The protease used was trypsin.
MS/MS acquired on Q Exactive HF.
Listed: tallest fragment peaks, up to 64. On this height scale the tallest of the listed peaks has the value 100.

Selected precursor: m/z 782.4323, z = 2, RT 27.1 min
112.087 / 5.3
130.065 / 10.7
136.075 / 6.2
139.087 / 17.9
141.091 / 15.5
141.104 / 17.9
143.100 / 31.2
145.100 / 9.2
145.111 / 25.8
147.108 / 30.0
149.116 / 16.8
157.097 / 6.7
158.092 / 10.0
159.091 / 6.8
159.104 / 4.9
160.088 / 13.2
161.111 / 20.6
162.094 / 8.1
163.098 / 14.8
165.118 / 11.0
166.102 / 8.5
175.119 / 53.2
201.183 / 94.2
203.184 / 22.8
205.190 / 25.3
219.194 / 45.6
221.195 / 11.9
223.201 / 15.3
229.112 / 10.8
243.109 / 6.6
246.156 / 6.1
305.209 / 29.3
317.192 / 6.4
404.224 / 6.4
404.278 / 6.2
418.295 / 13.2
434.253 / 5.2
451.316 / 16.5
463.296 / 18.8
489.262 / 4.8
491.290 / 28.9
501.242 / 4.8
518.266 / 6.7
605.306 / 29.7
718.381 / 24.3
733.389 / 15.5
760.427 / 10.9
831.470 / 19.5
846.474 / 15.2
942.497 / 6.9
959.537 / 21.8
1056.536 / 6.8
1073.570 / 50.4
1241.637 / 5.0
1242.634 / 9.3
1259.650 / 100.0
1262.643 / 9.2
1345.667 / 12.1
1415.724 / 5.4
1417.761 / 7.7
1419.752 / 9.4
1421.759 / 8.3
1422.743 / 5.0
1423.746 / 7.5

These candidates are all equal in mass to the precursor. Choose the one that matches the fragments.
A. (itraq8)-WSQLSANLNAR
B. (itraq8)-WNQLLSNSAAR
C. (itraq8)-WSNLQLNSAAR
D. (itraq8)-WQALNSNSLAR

(itraq8)-WNQLLSNSAAR, option B.

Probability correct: 99%
Labelled peaks:
112.087: imm. R-NH3
158.092: y1-NH3
159.091: imm. W
175.119: y1
246.156: y2
305.209: tag ion
317.192: y3
404.224: y4
463.296: a1
491.290: b1
501.242: y5-NH3
518.266: y5
605.306: y6
718.381: y7
733.389: b3
831.470: y8
846.474: b4
942.497: y9-NH3
959.537: y9
1056.536: y10-NH3
1073.570: y10